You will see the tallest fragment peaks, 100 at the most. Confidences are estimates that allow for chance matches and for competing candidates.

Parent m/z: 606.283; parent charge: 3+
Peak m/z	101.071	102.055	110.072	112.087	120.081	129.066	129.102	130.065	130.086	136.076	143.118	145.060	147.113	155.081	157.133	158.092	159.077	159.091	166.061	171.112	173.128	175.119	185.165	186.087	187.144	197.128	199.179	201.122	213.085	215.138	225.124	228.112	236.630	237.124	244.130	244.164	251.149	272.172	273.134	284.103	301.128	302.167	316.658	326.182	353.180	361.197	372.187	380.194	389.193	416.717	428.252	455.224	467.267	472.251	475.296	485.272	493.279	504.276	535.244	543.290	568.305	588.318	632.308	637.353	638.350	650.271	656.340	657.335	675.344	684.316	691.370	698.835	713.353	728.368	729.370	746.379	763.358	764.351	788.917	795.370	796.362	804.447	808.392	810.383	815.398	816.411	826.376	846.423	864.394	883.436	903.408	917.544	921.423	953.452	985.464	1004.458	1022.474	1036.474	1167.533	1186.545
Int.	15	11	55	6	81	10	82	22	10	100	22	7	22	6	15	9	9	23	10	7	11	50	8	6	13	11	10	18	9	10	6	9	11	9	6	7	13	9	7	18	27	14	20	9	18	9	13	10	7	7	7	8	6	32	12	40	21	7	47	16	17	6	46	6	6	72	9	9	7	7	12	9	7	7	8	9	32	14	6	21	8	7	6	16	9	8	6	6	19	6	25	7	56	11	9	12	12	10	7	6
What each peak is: y1 +R 175.119, y2 +W 361.197, y3 +C(+71.04) 535.244, y4 +D 650.271, y5 +L 763.358, y6 +T 864.394, y7 +G 921.423, y8 +T 1022.474, b4 372.187, b5 +I 485.272, b6 +M(+15.99) 632.308, b6(2+) 316.658, b7 +Y 795.370, y1-NH3 158.092, y7-H2O 903.408, y8-H2O 1004.458, y9-H2O 1167.533, b3-H2O(2+) 120.081, b5-H2O 467.267, b6-CH4SO 568.305, b10-H2O 1036.474, internal-GA-CO 101.071, internal-GA 129.066, internal-TG 159.077, internal-TL-CO 187.144, internal-TL-H2O 197.128, internal-TL 215.138, R-NH3 immonium 112.087, Y immonium 136.076, W immonium 159.091
Putative IDs: {"KGADIM(+15.99)YTGTLDC(+71.04)WR": "90%"}
Mods: oxidation on M6 and propionamide on C13
Chemical formula: C78H121N21O25S2
Source protein: ADP/ATP translocase 1 (Slc25a4, P48962)
Residues: 245-259
Measured neutral mass: 1815.827 Da

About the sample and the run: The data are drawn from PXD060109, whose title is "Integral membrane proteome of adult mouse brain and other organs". organism=Mus musculus. Recorded for this sample: genotype: wild type; material: forebrain; extract: integral membrane fraction (carbonate-extracted); time: adult. The digestion used trypsin.